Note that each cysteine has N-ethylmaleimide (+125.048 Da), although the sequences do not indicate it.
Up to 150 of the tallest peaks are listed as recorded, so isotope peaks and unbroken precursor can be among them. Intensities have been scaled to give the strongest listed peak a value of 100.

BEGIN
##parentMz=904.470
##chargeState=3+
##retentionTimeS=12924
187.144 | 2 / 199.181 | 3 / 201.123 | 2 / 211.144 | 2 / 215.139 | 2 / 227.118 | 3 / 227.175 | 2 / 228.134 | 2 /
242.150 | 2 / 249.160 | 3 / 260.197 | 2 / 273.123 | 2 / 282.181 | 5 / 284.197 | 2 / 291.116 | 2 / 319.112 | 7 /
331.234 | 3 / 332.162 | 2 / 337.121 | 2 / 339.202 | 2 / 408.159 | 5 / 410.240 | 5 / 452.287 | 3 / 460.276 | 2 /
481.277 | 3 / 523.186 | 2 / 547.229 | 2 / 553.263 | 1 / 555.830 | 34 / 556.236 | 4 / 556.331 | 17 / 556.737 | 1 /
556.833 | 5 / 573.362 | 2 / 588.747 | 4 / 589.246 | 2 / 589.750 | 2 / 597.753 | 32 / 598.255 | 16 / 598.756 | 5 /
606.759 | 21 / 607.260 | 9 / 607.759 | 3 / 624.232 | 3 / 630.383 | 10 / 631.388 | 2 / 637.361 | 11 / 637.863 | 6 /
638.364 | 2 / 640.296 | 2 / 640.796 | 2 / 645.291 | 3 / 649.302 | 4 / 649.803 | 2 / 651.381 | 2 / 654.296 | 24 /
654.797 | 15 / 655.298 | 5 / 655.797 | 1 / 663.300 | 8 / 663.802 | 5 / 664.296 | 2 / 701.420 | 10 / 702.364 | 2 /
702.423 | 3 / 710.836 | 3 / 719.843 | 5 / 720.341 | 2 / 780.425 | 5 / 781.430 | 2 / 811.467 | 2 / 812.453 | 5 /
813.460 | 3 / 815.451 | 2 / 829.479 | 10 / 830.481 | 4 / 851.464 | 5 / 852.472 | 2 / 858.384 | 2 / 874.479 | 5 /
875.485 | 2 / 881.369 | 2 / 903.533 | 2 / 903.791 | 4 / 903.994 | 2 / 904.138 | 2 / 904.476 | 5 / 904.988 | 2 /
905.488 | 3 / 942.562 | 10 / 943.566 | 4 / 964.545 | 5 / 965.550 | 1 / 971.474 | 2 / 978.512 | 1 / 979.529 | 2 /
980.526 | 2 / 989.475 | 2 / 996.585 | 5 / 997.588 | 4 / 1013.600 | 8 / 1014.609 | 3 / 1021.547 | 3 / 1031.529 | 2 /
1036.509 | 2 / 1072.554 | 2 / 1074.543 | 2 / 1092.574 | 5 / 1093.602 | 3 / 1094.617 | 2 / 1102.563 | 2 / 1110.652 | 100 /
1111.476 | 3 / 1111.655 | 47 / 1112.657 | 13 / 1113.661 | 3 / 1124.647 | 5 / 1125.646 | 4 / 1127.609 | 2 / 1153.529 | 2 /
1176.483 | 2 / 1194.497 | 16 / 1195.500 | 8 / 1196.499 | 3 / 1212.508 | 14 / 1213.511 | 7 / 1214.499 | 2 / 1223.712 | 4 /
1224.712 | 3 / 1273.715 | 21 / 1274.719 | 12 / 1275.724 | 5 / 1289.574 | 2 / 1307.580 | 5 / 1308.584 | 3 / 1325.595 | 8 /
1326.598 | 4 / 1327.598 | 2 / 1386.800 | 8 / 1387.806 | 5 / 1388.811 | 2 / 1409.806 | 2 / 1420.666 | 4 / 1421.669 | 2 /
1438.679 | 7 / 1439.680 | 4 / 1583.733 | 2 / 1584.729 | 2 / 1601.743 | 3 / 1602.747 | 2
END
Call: [+42.0106]-M[+15.9949]FADTKETETILYPAIQAGLEALK
Probability correct: 70%
Matched peaks: y11 1110.652, y11 13C 1111.655, y11++ 555.830, b10-H2O++ 597.753, b11-H2O++ 654.296, y12 1273.715, b10++ 606.759, y11++ 13C 556.331, b10-H2O++ 13C 598.255, b10-H2O 1194.497, b11-H2O++ 13C 654.797, b10 1212.508, y11 13C2 1112.657, y12 13C 1274.719, y12++ 637.361, y9 942.562, y8 829.479, y6 630.383, y7 701.420, b10++ 13C 607.260, y10 1013.600, b11++ 663.300, b11 1325.595, y13 1386.800, b10-H2O 13C 1195.500, b10 13C 1213.511, b12 1438.679, b2-H2O 319.112, y12++ 13C 637.863, b11-H2O 1307.580, y8-NH3 812.453, b12++ 719.843, int PAIQ 410.240, y13 13C 1387.806, y11++ 13C2 556.833, b10-H2O++ 13C2 598.756, b11-H2O++ 13C2 655.298, int PAI 282.181, b11++ 13C 663.802, b3 408.159, y12 13C2 1275.724, y8 13C 830.481, b11 13C 1326.598, b12-H2O 1420.666, b12 13C 1439.680, y9 13C 943.566, b9++ 556.236, b13 1601.743, b11-H2O 13C 1308.584, y10 13C 1014.609, y3 331.234, b5 624.232, b10++ 13C2 607.759, y7 13C 702.423, b12-H2O++ 710.836, y8-NH3 13C 813.460, b10-H2O 13C2 1196.499, int IL-CO 199.181, int PAIQA 481.277, y11 13C3 1113.661, b13-H2O 1583.733, b4 523.186, b12++ 13C 720.341, y4 460.276, b12-H2O 13C 1421.669, y6 13C 631.388, y2 260.197, b7 881.369, int YPA 332.162, int IL 227.175, int TI-CO 187.144, b9-H2O++ 547.229, int TI 215.139, b2 337.121, b11 13C2 1327.598, b13-H2O 13C 1584.729, int IQ 242.150, b13 13C 1602.747, y13 13C2 1388.811, y5 573.362, y12++ 13C2 638.364, b2-CH4SO 273.123, y8-H2O 811.467, b9++ 13C 556.737, b11-H2O++ 13C3 655.797

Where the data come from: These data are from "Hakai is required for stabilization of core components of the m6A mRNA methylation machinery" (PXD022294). The biological material was derived from Drosophila melanogaster. Proteolysis: trypsin. The peptide ions were fragmented by HCD; the mass spectrometer was Q Exactive Plus.